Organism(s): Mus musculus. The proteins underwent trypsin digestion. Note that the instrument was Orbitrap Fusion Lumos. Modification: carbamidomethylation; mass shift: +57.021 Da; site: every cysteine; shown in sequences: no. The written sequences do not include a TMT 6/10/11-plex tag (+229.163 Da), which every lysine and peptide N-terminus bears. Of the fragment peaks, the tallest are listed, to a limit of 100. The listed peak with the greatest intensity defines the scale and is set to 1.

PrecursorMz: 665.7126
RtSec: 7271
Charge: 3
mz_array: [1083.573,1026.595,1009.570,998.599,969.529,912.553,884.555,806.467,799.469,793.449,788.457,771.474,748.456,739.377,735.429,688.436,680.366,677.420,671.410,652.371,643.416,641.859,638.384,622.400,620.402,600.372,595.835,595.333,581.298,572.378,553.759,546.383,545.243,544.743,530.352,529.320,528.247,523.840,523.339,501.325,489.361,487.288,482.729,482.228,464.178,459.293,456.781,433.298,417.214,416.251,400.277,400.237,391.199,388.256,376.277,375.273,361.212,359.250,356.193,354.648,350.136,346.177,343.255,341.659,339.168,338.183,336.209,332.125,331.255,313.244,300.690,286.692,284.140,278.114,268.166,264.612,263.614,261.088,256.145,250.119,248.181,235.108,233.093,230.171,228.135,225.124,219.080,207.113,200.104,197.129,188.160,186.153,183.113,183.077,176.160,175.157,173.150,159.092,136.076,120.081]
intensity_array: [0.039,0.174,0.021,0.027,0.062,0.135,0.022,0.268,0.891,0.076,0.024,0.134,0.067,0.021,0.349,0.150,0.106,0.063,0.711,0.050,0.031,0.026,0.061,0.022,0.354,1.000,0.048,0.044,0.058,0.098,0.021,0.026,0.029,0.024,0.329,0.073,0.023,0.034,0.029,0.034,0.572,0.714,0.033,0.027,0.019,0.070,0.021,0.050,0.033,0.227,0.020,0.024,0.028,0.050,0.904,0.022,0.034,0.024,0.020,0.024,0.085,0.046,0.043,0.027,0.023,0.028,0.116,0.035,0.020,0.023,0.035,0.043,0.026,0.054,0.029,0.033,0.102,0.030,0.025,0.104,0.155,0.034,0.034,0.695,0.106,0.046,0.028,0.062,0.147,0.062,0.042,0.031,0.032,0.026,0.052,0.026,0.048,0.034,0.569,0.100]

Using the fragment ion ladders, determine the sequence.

Since the precursor at m/z 665.7126 has charge 3+, its neutral mass is 1994.116 Da.

The y ions, taken from the C-terminus, build up from water plus a proton (19.018):
y1 376.277: +357.259 = K(+229.16)
y2 489.361: +113.084 = L/I
y3 620.402: +131.041 = M
y4 735.429: +115.027 = D
y5 806.467: +71.038 = A
y6 969.529: +163.062 = Y
y7 1083.573: +114.044 = N
Intact peptide (MH+) less the final y ion: 911.55 = a stretch that the mass alone does not identify

From the N-terminus, the b series, with one proton (1.007) as its origin:
b1 416.251: +415.244 = W with the terminal +229.16
b2 487.288: +71.037 = A
b3 600.372: +113.084 = L/I
b4 671.410: +71.038 = A
b5 799.469: +128.059 = Q
b6 912.553: +113.084 = L/I
b7 1026.595: +114.042 = N

The match is the peptide WAIAQLNYADMLK. Its calculated mass is 1994.106 Da. The steps do not tell L from I, so the letters chosen there are not shown by the ladders.

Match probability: 99%
Peaks accounted for: 136.076 imm. Y | 159.092 imm. W | 200.104 internal AQ | 207.113 internal YA-CO | 228.135 internal LN | 230.171 whole tag | 235.108 internal YA | 250.119 internal NY-CO | 278.114 internal NY | 350.136 internal YAD | 356.193 internal QLN | 359.250 y1-NH3 | 376.277 y1 | 388.256 a1 | 391.199 internal LNY | 416.251 b1 | 459.293 a2 | 464.178 internal NYAD | 487.288 b2 | 489.361 y2 | 572.378 a3 | 600.372 b3 | 620.402 y3 | 643.416 a4 | 671.410 b4 | 735.429 y4 | 771.474 a5 | 788.457 y5-H2O | 799.469 b5 | 806.467 y5 | 884.555 a6 | 912.553 b6 | 969.529 y6 | 998.599 a7 | 1009.570 b7-NH3 | 1026.595 b7 | 1083.573 y7